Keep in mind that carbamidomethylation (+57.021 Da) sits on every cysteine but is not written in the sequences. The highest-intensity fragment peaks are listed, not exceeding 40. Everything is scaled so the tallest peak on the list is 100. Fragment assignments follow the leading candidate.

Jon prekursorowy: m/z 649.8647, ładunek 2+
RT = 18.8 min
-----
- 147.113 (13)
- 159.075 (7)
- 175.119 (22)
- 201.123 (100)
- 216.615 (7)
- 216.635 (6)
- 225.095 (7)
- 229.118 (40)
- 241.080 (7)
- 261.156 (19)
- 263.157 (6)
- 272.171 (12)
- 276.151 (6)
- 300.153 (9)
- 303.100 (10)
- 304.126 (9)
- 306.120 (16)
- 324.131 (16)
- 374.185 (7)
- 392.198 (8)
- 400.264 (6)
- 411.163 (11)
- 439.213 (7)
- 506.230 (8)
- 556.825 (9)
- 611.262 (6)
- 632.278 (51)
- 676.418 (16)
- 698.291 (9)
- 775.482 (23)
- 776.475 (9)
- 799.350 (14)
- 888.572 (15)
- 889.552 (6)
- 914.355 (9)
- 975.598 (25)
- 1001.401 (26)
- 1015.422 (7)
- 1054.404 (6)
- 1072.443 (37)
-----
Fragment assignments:
175.12,y1+
272.17,y2+
400.26,y3+
676.42,y5+
775.48,y6+
888.57,y7+
975.60,y8+
324.13,b3+
411.16,b4+
306.12,b3-H2O+
506.23,b5-H2O+
159.08,a2+
Candidates:
  GEHSIVYLKPR - 0.99
Modified residues: none; Error: +0.4 ppm; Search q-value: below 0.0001; Source protein: Peptidyl-prolyl cis-trans isomerase FKBP4 (FKBP4, Q9TRY0); Protein positions: 214-224; Neutral mass: 1297.715 Da; Residues the ladder does not order: G1-H3, Y7-L8

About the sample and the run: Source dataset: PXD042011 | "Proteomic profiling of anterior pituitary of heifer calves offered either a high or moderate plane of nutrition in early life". Sample from Bos taurus. Sample details: material: anterior pituitary; time: 21 weeks of age. Proteolysis was carried out with trypsin. Fragmentation by HCD; spectra measured on Q Exactive HF.